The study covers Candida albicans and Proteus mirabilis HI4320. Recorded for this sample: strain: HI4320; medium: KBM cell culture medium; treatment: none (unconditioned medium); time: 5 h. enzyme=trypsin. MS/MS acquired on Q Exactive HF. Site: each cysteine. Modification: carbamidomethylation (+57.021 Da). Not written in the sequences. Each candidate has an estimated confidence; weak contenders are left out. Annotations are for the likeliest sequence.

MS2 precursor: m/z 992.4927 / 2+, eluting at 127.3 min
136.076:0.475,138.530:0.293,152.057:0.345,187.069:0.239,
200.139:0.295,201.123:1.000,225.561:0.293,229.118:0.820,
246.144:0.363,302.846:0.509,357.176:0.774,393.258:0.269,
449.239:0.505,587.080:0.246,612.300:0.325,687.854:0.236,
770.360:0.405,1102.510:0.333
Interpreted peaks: {"y4": 449.239, "y5": 612.300, "y7": 770.360, "y10": 1102.510, "b2": 229.118, "b3": 357.176, "a2": 201.123, "imm. Y": 136.076}
Plausible peptides:
1) DLQVGQQLNFASAYSQSK (confidence 0.90)
PTMs: none | Formula: C86H134N24O30 | Theoretical neutral mass: 1982.9698 Da | Mass error: +0.5 ppm | Bonds covered: 6 of 17 | Protein's organism: Proteus mirabilis